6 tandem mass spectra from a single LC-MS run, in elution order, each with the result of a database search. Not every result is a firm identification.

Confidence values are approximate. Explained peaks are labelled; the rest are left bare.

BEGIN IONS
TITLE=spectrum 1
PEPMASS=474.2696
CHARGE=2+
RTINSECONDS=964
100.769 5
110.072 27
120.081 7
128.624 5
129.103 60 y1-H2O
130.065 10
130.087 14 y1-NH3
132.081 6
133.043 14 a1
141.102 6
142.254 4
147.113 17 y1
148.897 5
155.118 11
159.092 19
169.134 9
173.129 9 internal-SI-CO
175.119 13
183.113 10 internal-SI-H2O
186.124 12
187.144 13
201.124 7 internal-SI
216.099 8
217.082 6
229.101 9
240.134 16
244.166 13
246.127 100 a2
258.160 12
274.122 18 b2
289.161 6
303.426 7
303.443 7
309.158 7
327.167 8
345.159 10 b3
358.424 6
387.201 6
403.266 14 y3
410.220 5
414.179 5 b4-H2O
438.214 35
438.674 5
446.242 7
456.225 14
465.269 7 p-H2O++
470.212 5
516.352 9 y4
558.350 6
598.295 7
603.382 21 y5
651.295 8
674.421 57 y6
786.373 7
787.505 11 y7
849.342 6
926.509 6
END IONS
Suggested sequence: C(cam)LASIAK(cam)K
Match confidence: 0.75

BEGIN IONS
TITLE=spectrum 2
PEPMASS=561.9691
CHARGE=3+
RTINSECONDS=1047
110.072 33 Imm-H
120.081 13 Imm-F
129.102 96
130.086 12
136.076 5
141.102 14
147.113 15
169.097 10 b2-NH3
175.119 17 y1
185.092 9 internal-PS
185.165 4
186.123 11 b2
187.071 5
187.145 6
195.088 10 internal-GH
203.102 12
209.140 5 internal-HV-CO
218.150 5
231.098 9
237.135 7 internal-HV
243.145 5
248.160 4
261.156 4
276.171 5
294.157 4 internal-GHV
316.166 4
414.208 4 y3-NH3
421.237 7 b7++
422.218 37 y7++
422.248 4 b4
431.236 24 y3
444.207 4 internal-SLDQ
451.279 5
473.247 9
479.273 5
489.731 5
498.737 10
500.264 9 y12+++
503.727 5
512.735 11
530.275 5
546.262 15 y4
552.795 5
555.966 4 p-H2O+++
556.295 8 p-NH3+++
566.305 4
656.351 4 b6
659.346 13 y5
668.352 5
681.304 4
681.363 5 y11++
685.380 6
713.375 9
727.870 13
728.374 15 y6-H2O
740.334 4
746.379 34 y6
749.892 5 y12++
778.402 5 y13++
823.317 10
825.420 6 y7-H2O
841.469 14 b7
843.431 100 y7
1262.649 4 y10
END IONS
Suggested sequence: KGHVSFK(cam)PSLDQQR
Match confidence: 0.55
Other possibilities: KGH(cam)VSFKPSLDQQR (prob. 0.05)
Too few site-determining ions to place the modification firmly.

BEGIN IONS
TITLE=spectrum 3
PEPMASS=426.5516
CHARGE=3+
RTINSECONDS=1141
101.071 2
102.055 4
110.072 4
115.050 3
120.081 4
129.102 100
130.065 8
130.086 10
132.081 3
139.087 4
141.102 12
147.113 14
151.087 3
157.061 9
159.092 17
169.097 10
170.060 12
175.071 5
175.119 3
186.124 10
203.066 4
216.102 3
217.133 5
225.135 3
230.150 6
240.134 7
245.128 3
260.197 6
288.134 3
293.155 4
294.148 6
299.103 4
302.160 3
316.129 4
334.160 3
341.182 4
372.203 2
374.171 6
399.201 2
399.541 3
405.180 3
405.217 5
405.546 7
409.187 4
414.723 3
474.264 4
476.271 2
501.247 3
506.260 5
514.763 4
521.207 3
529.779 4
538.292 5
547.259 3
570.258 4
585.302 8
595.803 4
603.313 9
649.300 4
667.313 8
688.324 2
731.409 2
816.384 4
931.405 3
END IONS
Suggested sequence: not identified

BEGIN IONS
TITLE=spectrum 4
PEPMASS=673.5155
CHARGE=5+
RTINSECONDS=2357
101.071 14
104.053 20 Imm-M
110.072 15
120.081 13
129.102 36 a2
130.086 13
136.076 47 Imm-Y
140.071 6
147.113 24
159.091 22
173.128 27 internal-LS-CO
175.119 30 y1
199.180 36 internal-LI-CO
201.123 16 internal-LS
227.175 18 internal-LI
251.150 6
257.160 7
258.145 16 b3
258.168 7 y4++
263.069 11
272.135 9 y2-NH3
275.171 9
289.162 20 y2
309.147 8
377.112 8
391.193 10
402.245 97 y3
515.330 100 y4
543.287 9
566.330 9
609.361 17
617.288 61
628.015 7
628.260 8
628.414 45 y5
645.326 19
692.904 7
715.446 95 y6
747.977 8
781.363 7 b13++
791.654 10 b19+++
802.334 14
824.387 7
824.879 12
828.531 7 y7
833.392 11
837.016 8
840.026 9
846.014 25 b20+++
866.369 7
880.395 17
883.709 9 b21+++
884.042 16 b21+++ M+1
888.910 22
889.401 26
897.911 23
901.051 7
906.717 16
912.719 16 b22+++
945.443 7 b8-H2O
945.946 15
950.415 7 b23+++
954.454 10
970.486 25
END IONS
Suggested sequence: VGTRC(cam)C(cam)TKPESERM(ox)PC(cys)TEDYLSLILNR
Match confidence: 0.30

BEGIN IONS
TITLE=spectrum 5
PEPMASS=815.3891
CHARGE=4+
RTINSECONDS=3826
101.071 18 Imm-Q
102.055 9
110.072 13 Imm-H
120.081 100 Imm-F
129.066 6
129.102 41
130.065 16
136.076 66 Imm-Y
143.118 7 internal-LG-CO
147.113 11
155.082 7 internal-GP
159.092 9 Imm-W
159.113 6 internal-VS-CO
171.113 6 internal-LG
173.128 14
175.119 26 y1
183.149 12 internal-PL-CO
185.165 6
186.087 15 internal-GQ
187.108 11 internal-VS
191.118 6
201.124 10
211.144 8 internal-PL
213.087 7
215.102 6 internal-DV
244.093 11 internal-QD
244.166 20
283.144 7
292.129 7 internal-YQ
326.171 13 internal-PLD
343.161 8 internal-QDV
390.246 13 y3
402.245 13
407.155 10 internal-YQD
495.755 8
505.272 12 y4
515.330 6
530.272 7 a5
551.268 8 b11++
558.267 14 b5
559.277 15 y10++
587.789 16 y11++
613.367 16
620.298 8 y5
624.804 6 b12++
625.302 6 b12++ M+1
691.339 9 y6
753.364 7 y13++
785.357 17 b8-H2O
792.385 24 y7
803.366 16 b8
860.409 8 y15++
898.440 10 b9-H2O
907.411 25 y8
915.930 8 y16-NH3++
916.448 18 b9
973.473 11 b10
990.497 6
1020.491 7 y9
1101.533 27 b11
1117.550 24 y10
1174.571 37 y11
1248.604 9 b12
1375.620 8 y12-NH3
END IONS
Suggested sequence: FSSHVSGTLGQFYQDVLW(diox)GPLDTADDSKR
Match confidence: 0.90

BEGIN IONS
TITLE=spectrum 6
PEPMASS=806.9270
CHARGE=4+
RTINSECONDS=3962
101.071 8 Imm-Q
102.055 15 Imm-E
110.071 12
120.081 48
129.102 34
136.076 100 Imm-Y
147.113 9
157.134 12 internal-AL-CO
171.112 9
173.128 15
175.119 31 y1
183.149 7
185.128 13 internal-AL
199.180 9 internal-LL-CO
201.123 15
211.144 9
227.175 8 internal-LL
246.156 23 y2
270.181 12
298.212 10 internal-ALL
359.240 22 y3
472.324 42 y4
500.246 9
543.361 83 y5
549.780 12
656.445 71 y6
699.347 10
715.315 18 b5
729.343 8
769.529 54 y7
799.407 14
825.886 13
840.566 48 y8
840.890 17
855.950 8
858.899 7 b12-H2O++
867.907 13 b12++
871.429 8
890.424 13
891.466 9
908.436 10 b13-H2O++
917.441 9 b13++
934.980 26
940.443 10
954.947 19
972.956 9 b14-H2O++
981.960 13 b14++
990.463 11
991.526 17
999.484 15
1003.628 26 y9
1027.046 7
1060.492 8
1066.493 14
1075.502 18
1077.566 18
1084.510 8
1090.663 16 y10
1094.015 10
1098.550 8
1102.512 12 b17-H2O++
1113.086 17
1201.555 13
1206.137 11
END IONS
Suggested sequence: NRWEEPNQK(hex)LYNVEATSYALLALLAR
Match confidence: 0.85

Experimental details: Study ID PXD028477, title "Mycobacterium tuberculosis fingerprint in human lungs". Species listed for the study: Homo sapiens and Mycobacterium tuberculosis H37Rv. Proof-of-concept study testing whether pulmonary tuberculosis can be diagnosed from exhaled breath condensate (EBC) by detecting Mycobacterium tuberculosis lipids, lipoarabinomannan and proteins. Label-free proteomics compared individual EBCs from smear-positive adult TB patients and culture- or smear-positive children with healthy adults, healthy children and adults with bacterial pneumonia, and followed some children during anti-TB treatment. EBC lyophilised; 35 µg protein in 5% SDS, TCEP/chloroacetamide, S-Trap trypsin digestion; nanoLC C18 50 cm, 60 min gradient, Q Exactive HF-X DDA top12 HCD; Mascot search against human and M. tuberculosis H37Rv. Sample conditions: material: exhaled breath condensate; extract: total protein, trypsin digest. Digestion: trypsin. Spectra were acquired on Q Exactive HF-X.